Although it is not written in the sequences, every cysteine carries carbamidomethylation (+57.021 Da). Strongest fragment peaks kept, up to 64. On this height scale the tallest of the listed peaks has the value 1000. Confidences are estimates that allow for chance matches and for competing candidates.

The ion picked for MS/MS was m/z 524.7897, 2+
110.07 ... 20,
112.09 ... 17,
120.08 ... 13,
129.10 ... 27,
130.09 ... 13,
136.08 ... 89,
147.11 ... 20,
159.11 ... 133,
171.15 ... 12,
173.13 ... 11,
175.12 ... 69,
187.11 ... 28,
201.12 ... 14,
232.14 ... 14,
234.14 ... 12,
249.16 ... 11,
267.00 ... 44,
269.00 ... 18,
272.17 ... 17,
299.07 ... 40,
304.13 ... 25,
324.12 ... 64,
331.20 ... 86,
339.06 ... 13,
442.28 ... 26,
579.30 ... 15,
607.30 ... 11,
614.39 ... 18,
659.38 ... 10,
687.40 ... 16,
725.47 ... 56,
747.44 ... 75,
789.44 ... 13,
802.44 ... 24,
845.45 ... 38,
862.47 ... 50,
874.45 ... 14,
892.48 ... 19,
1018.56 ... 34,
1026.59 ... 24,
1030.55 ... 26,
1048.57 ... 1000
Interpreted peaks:
112.09: Imm-R-NH3
159.11: a2
175.12: y1
187.11: b2
232.14: y2
324.12: b3
442.28: y4
607.30: b6
725.47: y7
845.45: y8-NH3
862.47: y8
874.45: b9
1048.57: precursor
Peptide call: SVDALVPIGR + a sodium ion in place of a proton (+21.982 Da) (site open)
Estimated confidence: 0.90
Neutral mass: 1047.565 Da

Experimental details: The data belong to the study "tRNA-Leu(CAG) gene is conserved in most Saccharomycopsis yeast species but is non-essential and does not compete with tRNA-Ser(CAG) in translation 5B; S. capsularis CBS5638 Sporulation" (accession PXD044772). The sample comes from Saccharomycopsis capsularis. Sample details: strain: CBS5638; material: cells; treatment: sporulation; time: 24 days; medium: YM agar. Proteins were cut into peptides with trypsin. Acquired on Q Exactive. Fragment peaks have been charge-reduced to 1+ wherever their charge could be determined.